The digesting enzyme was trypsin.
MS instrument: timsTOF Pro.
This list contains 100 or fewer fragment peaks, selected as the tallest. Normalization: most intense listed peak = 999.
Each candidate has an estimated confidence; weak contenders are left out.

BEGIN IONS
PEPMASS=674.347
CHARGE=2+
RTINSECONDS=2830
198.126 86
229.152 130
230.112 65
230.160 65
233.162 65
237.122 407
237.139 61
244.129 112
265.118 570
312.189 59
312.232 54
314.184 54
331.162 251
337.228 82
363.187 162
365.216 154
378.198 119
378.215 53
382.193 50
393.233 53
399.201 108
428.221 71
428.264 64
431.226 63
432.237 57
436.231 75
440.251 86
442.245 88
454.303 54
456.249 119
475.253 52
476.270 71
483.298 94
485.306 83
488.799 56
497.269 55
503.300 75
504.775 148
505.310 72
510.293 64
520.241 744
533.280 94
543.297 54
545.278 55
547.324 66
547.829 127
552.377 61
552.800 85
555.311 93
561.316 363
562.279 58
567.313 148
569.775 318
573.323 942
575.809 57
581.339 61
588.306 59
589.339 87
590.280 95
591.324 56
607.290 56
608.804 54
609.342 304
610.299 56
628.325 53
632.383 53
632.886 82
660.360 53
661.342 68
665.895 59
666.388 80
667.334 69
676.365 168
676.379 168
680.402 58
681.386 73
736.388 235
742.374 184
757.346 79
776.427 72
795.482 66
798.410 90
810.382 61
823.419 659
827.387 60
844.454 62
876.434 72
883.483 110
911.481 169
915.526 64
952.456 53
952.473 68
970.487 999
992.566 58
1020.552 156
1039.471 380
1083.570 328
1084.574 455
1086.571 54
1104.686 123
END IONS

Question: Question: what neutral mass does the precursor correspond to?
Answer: 1346.679 Da; that is (m/z − 1.00728) times 2.

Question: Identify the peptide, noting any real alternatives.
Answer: TYIFSYPLTDK [confident, 99%]

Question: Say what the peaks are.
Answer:
m/z 237.122: a2
m/z 244.129: y2-H2O
m/z 265.118: b2
m/z 312.189: internal PLT
m/z 363.187: y3
m/z 378.198: b3
m/z 475.253: internal YPLT
m/z 476.270: y4
m/z 533.280: y9-H2O++
m/z 555.311: y5-H2O
m/z 573.323: y5
m/z 736.388: y6
m/z 823.419: y7
m/z 952.473: y8-H2O
m/z 970.487: y8
m/z 1083.570: y9

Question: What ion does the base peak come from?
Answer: It is y8 at m/z 970.487: the last 8 residues (FSYPLTDK), charge 1+.

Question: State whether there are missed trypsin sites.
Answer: No missed cleavages.

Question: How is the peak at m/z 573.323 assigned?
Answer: m/z 573.323 corresponds to y5, i.e. the last 5 residues (PLTDK), charge 1+.